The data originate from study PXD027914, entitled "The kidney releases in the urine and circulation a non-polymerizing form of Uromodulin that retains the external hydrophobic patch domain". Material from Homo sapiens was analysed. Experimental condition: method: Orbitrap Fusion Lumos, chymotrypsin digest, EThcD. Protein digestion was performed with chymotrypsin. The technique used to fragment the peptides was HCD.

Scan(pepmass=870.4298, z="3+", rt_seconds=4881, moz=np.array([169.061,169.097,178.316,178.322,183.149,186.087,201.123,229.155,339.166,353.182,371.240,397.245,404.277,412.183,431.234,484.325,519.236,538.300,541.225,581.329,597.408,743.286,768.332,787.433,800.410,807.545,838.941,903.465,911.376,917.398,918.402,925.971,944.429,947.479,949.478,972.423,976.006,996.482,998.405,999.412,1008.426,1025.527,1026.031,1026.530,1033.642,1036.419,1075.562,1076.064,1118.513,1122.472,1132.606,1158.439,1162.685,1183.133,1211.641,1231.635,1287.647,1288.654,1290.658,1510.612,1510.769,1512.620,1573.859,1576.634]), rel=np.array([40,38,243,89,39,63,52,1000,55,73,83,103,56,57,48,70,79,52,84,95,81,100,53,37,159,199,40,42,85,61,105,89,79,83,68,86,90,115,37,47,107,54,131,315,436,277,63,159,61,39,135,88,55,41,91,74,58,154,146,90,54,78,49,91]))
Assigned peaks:
371.240,y3 +PRV
484.325,y4 +I
597.408,y5 +L
807.545,y7 +PI
404.277,y7 2+
1033.642,y9 +PE
1162.685,y10 +E
1573.859,y14
787.433,y14 2+
1036.419,b9
1576.634,b14
972.423,b9-CH4SO
1008.426,a9
412.183,int. PGEQ
541.225,int. PGEQE
ID: TM[Oxidation]ADRGEC[Carbamidomethyl]VPGEQEPEPILIPRV (confidence 0.90)
Formula: C110H181N31O38S2
Calculated monoisotopic mass: 2608.2625 Da
Precursor error: +1.9 ppm
Intensity explained: 26%
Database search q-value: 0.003
Peptide ends: one end was not made by the enzyme
Stretches of unproven order: T1-V9, P10-Q13, P15-E16, P17-I18, P21-V23